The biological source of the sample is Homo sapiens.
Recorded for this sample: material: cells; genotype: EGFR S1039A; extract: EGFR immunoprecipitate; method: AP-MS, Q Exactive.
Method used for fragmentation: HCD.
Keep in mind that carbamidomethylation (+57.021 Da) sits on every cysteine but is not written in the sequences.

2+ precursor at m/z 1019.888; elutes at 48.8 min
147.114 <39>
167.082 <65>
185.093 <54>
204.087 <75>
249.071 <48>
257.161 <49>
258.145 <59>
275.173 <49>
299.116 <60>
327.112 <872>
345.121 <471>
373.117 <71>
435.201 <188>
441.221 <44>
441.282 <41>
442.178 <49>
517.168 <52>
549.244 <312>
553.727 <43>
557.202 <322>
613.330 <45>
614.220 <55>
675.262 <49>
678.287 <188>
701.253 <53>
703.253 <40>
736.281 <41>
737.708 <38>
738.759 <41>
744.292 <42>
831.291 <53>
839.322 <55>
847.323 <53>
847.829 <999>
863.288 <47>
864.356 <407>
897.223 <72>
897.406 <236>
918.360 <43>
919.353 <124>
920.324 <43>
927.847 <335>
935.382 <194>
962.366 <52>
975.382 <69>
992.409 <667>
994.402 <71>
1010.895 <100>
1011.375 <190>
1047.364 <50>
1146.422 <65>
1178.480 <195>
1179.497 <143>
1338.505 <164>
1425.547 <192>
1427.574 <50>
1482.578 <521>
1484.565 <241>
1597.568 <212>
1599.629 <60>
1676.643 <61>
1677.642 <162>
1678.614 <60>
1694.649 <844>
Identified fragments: 147.114 = y1; 167.082 = b2-H2O; 185.093 = b2; 257.161 = y2-H2O; 258.145 = y2-NH3; 275.173 = y2; 327.112 = b3-H2O; 345.121 = b3; 373.117 = int CPN(+0.98); 435.201 = y3; 442.178 = b4; 517.168 = int PN(+0.98)GSC; 549.244 = y4; 557.202 = b5; 614.220 = b6; 678.287 = y5; 701.253 = b7; 703.253 = int PN(+0.98)GSCW; 839.322 = y15-NH3++; 847.323 = y7-NH3; 847.829 = y15++; 864.356 = y7; 918.360 = y8-NH3; 927.847 = y16++; 935.382 = y8; 962.366 = y17-H2O++; 975.382 = y9-NH3; 992.409 = y9; 1010.895 = parent-H2O++; 1011.375 = parent-NH3++; 1047.364 = b9; 1178.480 = y10; 1338.505 = y11; 1425.547 = y12; 1482.578 = y13; 1676.643 = y15-H2O; 1677.642 = y15-NH3; 1694.649 = y15
Peptide: PSCPN(+0.98)GSCWGAGEENCQK
Assignment confidence: high, 99%
Bonds covered: 15 of 17 | From protein: Epidermal growth factor receptor (EGFR, P00533) | Location: 192-209 | Observed mass: 2037.761 Da | Stretches of unproven order: P1-S2, G12-E13